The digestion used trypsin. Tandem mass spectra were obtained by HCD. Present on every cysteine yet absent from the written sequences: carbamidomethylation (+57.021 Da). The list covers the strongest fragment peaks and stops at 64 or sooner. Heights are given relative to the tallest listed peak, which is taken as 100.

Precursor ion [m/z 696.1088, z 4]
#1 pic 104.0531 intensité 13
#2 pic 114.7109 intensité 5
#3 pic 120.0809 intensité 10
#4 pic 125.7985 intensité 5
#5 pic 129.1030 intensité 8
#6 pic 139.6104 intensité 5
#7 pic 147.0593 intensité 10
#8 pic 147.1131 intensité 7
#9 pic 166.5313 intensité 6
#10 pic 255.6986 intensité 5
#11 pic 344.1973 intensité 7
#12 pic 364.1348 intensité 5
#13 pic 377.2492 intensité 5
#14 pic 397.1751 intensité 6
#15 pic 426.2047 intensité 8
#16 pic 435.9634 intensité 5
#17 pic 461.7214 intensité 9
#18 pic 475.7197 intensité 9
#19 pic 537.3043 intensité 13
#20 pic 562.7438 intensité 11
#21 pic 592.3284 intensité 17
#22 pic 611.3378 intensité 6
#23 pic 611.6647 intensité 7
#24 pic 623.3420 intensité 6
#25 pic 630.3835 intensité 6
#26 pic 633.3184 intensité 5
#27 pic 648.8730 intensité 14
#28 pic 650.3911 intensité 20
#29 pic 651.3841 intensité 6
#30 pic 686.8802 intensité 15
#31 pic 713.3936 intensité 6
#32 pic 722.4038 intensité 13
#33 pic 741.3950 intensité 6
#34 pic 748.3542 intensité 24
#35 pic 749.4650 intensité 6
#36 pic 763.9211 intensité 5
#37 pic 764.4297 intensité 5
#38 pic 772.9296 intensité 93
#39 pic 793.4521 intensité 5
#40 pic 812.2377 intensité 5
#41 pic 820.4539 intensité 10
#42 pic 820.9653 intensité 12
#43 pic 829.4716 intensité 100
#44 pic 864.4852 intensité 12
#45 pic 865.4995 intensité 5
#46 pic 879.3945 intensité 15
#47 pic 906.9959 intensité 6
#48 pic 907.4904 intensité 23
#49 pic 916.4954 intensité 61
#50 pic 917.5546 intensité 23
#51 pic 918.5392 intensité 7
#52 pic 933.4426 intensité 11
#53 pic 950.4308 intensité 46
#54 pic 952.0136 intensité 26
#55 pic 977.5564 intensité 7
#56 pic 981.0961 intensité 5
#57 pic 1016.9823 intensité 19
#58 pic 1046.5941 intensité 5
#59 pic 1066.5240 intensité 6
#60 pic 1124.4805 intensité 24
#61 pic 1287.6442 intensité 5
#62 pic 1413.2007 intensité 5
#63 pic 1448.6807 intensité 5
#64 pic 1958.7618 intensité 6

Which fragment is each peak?
147.1131,y1
537.3043,y4
650.3911,y5
749.4650,y6
917.5546,y8
1046.5941,y9
592.3284,y10^2+
648.8730,y11^2+
722.4038,y12^2+
772.9296,y13^2+
829.4716,y14^2+
1124.4805,b9
562.7438,b9^2+
1016.9823,b17^2+
1066.5240,b18^2+
129.1030,y1-18
713.3936,y12-18^2+
763.9211,y13-18^2+
820.9653,y14-17^2+
1287.6442,y22-17^2+
104.0531,imm(M)
120.0809,imm(F)
764.4297,y13-18^2+ iso1

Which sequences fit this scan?
(carb)-FDKIEDMAMLTFLHEPAVLYNLK
Confidence: confident, 99%

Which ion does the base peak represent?
m/z 829.4716 is identified as y14^2+, representing the last 14 residues (LTFLHEPAVLYNLK), charge 2+.